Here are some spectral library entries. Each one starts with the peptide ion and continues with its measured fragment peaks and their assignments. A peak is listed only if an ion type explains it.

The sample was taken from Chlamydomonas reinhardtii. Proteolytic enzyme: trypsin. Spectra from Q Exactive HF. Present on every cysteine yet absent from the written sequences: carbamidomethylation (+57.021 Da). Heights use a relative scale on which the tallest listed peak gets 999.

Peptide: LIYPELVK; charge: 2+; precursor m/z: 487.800
> 861.509, 234 (y(7))
> 748.421, 999 (y(6))
> 585.361, 679 (y(5))
> 503.254, 142 (int(IYPE))
> 439.255, 122 (int(PELV))
> 390.167, 122 (int(YPE))
> 359.265, 65 (y(3))
> 340.187, 266 (int(PEL))
> 261.123, 35 (int(YP))
> 246.182, 25 (y(2))
> 243.134, 26 (int(EL))
> 199.181, 322 (a(2))
> 147.113, 41 (y(1))
> 136.076, 124 (immonium Y)
ID confidence: 99%

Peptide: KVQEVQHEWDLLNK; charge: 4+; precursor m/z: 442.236
> 1279.610, 999 (b(10))
> 849.469, 281 (b(7))
> 489.754, 365 (b(8)^2)
> 485.278, 229 (b(4))
> 374.238, 441 (y(3))
> 261.155, 439 (y(2))
> 147.113, 131 (y(1))
> 129.102, 409 (y(1)-H2O)
ID confidence: 99%